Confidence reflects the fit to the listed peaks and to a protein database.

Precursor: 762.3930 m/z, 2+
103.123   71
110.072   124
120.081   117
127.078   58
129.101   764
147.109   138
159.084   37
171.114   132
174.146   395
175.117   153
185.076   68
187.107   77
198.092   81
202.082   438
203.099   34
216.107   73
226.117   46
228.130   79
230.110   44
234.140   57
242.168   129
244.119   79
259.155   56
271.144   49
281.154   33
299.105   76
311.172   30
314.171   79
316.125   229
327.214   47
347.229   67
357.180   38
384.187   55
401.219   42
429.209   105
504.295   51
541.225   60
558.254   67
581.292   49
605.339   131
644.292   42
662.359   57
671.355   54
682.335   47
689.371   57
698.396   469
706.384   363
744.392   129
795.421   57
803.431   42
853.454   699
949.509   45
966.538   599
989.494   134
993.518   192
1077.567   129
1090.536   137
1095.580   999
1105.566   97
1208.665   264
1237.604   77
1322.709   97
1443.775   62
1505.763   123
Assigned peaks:
ion	m/z
y1	175.12
y4	504.30
y5	605.34
y6	706.38
y7	853.45
y8	966.54
y9	1095.58
y10	1208.67
y11	1322.71
b2	202.08
b3	316.13
b4	429.21
b5	558.25
y8-NH3	949.51
y9-H2O	1077.57
b5-NH3	541.23
internal-NIE	357.18
immonium F	120.08
Candidate: NSNIELFTTNSKR
P(correct): 99%
Other contenders: n/a
PTMs: none; Formula: C64H106N20O23; Calculated mass: 1522.7740 Da; Matched intensity: 49%; Cleavages seen: 9 of 12; Observed mass: 1522.771 Da; Residues the ladder does not order: N1-S2, N10-K12

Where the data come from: Protease used: trypsin.